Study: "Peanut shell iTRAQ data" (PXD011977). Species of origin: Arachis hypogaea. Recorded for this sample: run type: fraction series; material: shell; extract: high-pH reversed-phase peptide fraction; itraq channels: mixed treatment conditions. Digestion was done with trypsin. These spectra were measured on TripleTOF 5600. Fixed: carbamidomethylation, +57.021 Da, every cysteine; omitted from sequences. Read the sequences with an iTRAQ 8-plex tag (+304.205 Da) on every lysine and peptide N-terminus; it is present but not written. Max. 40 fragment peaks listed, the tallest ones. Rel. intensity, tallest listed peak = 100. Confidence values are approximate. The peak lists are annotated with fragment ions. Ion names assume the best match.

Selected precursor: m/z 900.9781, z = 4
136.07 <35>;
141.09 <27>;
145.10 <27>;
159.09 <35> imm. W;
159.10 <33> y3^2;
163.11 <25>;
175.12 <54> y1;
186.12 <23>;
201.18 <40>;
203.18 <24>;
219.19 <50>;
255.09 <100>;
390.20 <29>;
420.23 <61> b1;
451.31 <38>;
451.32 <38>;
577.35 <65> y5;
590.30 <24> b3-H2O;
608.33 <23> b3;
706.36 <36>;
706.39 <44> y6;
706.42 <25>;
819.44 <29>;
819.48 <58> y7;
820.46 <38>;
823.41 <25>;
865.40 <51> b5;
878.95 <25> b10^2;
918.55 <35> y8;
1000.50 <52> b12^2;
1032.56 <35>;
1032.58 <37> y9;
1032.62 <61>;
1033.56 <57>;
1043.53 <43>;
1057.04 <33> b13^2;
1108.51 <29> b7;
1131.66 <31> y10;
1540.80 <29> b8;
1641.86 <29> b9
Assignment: DTSQEWGKTDENIQQTVNVIEFLAAR, secure, 99%
Mods: only the fixed ones
Elemental formula: C143[13C]14H250N42[15N]2O52
Theoretical neutral mass: 3599.8681 Da
Explained intensity: 48%
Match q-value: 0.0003
Precursor neutral mass: 3599.883 Da
Residues the ladder does not order: T2-S3, Q4-E5, W6-G7, E11-N12, Q14-T16, F22-L23